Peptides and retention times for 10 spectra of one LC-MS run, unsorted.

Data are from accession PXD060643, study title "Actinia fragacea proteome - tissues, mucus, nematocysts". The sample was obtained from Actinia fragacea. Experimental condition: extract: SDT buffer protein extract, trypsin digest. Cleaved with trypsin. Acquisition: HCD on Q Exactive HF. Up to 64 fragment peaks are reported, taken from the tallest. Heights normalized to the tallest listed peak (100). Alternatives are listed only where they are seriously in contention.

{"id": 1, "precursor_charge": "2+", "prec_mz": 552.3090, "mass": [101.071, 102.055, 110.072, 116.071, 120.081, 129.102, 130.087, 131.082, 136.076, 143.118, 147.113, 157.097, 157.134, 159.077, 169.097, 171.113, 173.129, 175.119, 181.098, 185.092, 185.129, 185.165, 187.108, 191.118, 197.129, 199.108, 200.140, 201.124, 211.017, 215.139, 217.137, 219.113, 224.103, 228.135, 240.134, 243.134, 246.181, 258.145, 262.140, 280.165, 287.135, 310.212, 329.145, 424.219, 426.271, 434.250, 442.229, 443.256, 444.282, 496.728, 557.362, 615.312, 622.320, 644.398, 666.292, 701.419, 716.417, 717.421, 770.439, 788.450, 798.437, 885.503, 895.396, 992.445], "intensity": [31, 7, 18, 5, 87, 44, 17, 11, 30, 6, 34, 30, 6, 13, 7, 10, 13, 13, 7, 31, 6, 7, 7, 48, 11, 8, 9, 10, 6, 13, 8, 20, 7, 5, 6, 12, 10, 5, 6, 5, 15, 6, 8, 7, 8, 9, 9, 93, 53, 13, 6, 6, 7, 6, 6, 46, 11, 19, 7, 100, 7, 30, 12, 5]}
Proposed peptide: FAPSGSLPTVK
Confidence: secure, 99%
Peak identities: 147.113 = y1, 246.181 = y2, 444.282 = y4, 557.362 = y5, 644.398 = y6, 701.419 = y7, 788.450 = y8, 885.503 = y9, 443.256 = y9++, 219.113 = b2, 129.102 = y1-H2O, 130.087 = y1-NH3, 426.271 = y4-H2O, 770.439 = y8-H2O, 434.250 = y9-H2O++, 191.118 = a2, 157.097 = int(PS-CO), 169.097 = int(AP), 171.113 = int(PT-CO), 173.129 = int(SL-CO), 181.098 = int(PT-H2O), 185.092 = int(PS), 199.108 = int(PT), 201.124 = int(SL), 240.134 = int(GSL-H2O), 258.145 = int(GSL), 329.145 = int(PSGS), 442.229 = int(PSGSL), 120.081 = imm. F
Eluted at 35.4 min

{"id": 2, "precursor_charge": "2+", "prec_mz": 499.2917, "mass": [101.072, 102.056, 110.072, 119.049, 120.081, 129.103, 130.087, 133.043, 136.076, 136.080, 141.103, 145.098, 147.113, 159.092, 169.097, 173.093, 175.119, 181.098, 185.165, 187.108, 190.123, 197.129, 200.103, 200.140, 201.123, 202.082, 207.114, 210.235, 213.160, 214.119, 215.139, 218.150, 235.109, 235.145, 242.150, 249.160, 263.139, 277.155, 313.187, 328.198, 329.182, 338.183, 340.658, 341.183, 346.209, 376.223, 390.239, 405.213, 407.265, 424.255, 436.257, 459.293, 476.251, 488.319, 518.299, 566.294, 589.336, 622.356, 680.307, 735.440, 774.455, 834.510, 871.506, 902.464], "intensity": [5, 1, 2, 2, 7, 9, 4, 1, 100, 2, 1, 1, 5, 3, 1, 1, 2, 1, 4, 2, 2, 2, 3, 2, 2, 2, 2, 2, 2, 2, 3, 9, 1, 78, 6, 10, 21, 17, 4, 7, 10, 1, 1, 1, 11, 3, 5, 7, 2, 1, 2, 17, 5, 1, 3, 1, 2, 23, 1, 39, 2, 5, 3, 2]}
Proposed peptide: YVIYLQAK
Confidence: secure, 99%
Peak identities: 147.113 = y1, 218.150 = y2, 346.209 = y3, 459.293 = y4, 622.356 = y5, 735.440 = y6, 834.510 = y7, 263.139 = b2, 376.223 = b3, 129.103 = y1-H2O, 130.087 = y1-NH3, 200.140 = y2-H2O, 201.123 = y2-NH3, 328.198 = y3-H2O, 329.182 = y3-NH3, 235.145 = a2, 185.165 = int(VI-CO), 200.103 = int(QA), 213.160 = int(VI), 242.150 = int(LQ), 249.160 = int(IY-CO), 277.155 = int(IY), 313.187 = int(LQA), 390.239 = int(IYL), 405.213 = int(YLQ), 476.251 = int(YLQA), 518.299 = int(IYLQ), 101.072 = imm. Q, 136.076 = imm. Y
Eluted at 38.6 min

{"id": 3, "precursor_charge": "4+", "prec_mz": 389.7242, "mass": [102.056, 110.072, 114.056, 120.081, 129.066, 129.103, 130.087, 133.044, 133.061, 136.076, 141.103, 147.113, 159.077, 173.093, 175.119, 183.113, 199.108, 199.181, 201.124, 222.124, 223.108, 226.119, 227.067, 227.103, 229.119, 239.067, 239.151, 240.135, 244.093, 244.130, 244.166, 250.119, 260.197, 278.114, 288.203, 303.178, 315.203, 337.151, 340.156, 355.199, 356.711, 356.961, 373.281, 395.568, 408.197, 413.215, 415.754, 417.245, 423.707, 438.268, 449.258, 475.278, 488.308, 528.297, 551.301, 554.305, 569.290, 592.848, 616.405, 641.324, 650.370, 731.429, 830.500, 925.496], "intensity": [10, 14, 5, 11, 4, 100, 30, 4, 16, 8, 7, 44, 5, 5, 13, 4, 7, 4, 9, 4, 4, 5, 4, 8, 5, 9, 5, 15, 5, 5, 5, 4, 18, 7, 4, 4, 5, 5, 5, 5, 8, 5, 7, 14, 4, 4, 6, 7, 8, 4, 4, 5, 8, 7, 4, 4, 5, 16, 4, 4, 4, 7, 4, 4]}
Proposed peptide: DQKPEKVDKDIIK
Confidence: secure, 99%
Peak identities: 147.113 = y1, 260.197 = y2, 373.281 = y3, 488.308 = y4, 616.405 = y5, 731.429 = y6, 830.500 = y7, 415.754 = y7++, 592.848 = y10++, 395.568 = y10+++, 438.268 = y11+++, 244.093 = b2, 129.103 = y1-H2O, 130.087 = y1-NH3, 227.067 = b2-NH3, 226.119 = b4-H2O++, 355.199 = int(KPE), 569.290 = int(PEKVD), 102.056 = imm. E
Eluted at 13.4 min

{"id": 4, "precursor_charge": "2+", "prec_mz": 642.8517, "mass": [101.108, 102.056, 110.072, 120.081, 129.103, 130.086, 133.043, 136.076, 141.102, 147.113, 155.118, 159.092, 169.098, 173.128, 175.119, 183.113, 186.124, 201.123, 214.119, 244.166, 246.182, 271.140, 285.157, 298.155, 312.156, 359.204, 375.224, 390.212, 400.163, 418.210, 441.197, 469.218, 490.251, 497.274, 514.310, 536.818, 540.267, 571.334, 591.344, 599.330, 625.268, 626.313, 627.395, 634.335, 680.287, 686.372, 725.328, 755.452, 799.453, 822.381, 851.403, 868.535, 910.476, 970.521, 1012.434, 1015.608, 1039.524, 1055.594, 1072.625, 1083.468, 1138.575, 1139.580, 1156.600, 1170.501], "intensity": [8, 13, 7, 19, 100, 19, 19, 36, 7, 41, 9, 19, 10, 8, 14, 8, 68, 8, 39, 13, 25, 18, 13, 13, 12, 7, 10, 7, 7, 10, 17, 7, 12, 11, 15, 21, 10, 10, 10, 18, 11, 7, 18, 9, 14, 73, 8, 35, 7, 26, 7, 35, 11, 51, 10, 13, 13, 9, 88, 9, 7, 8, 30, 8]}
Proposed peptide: KWGNIPVDEVK
Confidence: secure, 99%
Peak identities: 147.113 = y1, 246.182 = y2, 375.224 = y3, 490.251 = y4, 686.372 = y6, 799.453 = y7, 970.521 = y9, 1156.600 = y10, 599.330 = b5, 910.476 = b8, 1039.524 = b9, 129.103 = y1-H2O, 130.086 = y1-NH3, 1139.580 = y10-NH3, 298.155 = b2-NH3, 469.218 = b4-NH3, 101.108 = a1, 571.334 = a5, 634.335 = precursor-NH3++, 285.157 = int(GNI), 312.156 = int(PVD), 441.197 = int(PVDE), 540.267 = int(PVDEV), 102.056 = imm. E, 159.092 = imm. W
Eluted at 33.2 min

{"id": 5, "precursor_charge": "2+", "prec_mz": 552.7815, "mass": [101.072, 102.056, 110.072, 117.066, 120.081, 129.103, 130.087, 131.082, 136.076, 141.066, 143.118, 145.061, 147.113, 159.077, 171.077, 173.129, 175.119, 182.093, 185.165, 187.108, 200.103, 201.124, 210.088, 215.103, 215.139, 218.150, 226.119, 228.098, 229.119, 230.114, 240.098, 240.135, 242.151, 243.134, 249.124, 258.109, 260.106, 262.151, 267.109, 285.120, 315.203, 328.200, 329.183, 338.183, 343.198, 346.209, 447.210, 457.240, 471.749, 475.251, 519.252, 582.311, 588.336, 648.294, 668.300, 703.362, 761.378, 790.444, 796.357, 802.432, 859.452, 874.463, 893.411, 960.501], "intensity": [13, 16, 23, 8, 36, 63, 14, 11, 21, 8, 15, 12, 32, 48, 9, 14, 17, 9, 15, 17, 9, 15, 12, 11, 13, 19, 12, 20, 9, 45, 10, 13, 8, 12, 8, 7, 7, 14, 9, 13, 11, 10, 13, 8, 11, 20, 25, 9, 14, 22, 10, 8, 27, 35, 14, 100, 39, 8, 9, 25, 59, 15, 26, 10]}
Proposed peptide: GSTGVDLEQAK
Confidence: secure, 99%
Peak identities: 147.113 = y1, 218.150 = y2, 346.209 = y3, 475.251 = y4, 588.336 = y5, 703.362 = y6, 802.432 = y7, 859.452 = y8, 960.501 = y9, 145.061 = b2, 129.103 = y1-H2O, 130.087 = y1-NH3, 201.124 = y2-NH3, 328.200 = y3-H2O, 329.183 = y3-NH3, 457.240 = y4-H2O, 471.749 = y9-H2O++, 228.098 = b3-H2O, 285.120 = b4-H2O, 117.066 = a2, 101.072 = imm. Q, 102.056 = imm. E
Eluted at 19.7 min

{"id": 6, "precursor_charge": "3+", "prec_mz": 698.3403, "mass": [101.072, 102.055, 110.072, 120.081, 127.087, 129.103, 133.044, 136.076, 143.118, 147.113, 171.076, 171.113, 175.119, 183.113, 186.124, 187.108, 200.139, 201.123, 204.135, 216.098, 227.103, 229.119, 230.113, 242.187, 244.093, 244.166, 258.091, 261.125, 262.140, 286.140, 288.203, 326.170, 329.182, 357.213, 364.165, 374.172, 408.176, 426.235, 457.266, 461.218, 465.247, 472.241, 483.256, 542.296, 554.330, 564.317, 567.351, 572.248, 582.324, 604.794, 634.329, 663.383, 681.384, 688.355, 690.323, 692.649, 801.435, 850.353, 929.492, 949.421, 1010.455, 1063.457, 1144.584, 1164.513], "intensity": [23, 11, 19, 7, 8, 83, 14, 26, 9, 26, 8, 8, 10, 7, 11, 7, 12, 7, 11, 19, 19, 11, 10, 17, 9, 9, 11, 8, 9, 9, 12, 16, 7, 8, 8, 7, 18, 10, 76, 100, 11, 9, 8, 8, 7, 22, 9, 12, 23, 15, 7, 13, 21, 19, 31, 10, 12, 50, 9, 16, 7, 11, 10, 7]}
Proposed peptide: LKTTEDLQTNVC[Carbamidomethyl]TQPC[Carbamidomethyl]GK
Confidence: secure, 99%
Peak identities: 147.113 = y1, 204.135 = y2, 364.165 = y3, 461.218 = y4, 690.323 = y6, 850.353 = y7, 949.421 = y8, 1063.457 = y9, 1164.513 = y10, 242.187 = b2, 688.355 = b6, 801.435 = b7, 929.492 = b8, 465.247 = b8++, 1144.584 = b10, 129.103 = y1-H2O, 186.124 = y2-H2O, 187.108 = y2-NH3, 572.248 = y5-NH3, 101.072 = imm. Q, 102.055 = imm. E, 133.044 = imm. C(cam)
Eluted at 26.5 min

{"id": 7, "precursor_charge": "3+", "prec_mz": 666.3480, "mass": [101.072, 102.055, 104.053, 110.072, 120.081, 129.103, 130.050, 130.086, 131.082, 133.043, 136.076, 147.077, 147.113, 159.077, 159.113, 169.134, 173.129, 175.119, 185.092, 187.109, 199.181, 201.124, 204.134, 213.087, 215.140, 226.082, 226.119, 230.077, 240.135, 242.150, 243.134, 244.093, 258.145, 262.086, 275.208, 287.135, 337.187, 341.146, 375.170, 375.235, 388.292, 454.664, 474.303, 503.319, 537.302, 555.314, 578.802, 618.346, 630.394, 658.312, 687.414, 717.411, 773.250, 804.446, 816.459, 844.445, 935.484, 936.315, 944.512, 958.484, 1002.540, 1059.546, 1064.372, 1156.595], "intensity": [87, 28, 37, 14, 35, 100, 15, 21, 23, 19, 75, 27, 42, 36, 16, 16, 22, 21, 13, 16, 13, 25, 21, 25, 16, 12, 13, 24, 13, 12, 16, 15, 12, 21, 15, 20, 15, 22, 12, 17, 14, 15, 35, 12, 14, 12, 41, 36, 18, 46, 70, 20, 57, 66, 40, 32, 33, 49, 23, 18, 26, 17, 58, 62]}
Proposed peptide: SAQPVGTVTPDQEGGVVVTR
Confidence: secure, 99%
Peak identities: 175.119 = y1, 375.235 = y3, 474.303 = y4, 630.394 = y6, 687.414 = y7, 816.459 = y8, 944.512 = y9, 1059.546 = y10, 1156.595 = y11, 578.802 = y11++, 159.077 = b2, 287.135 = b3, 131.082 = a2, 226.082 = int(EGG-H2O), 240.135 = int(VGT-H2O), 244.093 = int(EGG), 258.145 = int(VGT), 341.146 = int(PDQ), 555.314 = int(PVGTVT), 101.072 = imm. Q, 102.055 = imm. E
Eluted at 38.5 min

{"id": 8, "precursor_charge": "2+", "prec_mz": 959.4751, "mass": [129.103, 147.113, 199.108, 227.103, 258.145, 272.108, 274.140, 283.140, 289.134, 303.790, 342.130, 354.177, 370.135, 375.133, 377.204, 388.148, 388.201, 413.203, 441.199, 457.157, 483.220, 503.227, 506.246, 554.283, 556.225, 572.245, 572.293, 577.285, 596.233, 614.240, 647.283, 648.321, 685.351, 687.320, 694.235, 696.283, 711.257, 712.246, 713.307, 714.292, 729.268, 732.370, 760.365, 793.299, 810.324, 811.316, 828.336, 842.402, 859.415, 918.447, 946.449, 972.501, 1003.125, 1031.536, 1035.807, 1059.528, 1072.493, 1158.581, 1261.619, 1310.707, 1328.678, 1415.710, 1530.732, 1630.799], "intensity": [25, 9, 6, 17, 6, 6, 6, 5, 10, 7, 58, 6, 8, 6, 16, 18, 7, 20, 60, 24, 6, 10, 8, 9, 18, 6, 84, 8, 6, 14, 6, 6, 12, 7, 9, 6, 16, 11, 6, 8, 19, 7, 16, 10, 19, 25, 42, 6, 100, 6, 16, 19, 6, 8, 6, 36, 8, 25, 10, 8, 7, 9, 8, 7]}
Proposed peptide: KC[Carbamidomethyl]VDSGLWIPNAAETEK
Confidence: secure, 99%
Peak identities: 147.113 = y1, 377.204 = y3, 506.246 = y4, 577.285 = y5, 648.321 = y6, 859.415 = y8, 972.501 = y9, 1158.581 = y10, 1328.678 = y12, 1415.710 = y13, 1530.732 = y14, 289.134 = b2, 388.201 = b3, 503.227 = b4, 647.283 = b6, 760.365 = b7, 946.449 = b8, 1059.528 = b9, 129.103 = y1-H2O, 258.145 = y2-H2O, 272.108 = b2-NH3, 572.245 = b5-H2O, 732.370 = a7, 918.447 = a8, 1031.536 = a9, 283.140 = int(PNA), 354.177 = int(PNAA), 375.133 = int(C[Carbamidomethyl]VD), 483.220 = int(PNAAE)
Eluted at 42.7 min

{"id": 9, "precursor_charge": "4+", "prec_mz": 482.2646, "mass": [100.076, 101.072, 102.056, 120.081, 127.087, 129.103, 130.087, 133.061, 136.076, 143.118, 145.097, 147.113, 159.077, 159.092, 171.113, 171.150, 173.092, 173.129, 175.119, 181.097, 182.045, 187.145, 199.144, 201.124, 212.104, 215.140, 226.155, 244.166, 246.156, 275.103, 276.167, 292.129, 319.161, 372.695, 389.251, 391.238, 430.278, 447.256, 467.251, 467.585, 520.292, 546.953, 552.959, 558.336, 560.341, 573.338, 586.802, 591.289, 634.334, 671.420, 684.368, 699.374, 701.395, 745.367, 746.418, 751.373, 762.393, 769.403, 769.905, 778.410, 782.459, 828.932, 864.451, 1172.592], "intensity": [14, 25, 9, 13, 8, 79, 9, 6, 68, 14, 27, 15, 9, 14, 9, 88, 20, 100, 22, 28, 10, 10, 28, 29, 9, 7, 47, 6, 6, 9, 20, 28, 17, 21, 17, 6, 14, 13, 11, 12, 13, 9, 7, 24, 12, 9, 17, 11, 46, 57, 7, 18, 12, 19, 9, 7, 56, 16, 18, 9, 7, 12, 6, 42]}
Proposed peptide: VVATGTPKPEAEWLKGDK
Confidence: secure, 99%
Peak identities: 147.113 = y1, 319.161 = y3, 447.256 = y4, 560.341 = y5, 746.418 = y6, 1172.592 = y10, 586.802 = y10++, 699.374 = y12++, 778.410 = y14++, 828.932 = y15++, 552.959 = y15+++, 864.451 = y16++, 199.144 = b2, 129.103 = y1-H2O, 130.087 = y1-NH3, 769.403 = y14-H2O++, 171.150 = a2, 102.056 = imm. E, 159.092 = imm. W, 769.905 = y14-H2O++ 13C
Eluted at 30.3 min

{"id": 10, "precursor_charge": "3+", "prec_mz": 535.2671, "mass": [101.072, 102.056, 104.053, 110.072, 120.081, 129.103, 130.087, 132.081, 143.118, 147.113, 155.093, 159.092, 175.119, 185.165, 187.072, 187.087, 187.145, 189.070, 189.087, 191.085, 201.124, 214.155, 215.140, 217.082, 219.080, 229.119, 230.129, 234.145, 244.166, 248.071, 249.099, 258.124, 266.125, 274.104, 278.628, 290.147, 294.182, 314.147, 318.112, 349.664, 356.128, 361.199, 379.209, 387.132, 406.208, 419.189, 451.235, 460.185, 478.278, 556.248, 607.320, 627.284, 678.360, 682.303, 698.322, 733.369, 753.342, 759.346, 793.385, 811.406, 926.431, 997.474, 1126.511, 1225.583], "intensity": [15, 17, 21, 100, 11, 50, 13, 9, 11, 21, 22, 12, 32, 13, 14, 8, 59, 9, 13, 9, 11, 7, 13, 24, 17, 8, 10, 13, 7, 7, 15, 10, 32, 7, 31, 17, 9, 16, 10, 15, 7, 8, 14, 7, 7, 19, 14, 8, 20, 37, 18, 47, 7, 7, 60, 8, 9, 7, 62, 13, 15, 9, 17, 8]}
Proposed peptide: HQLVEADIAAHEDR
Confidence: secure, 99%
Peak identities: 175.119 = y1, 290.147 = y2, 419.189 = y3, 556.248 = y4, 278.628 = y4++, 627.284 = y5, 314.147 = y5++, 698.322 = y6, 349.664 = y6++, 811.406 = y7, 406.208 = y7++, 926.431 = y8, 997.474 = y9, 1126.511 = y10, 1225.583 = y11, 266.125 = b2, 379.209 = b3, 478.278 = b4, 607.320 = b5, 678.360 = b6, 793.385 = b7, 249.099 = b2-NH3, 361.199 = b3-H2O, 187.072 = int(AD), 201.124 = int(VE-CO), 229.119 = int(VE), 101.072 = imm. Q, 102.056 = imm. E, 110.072 = imm. H
Eluted at 21.5 min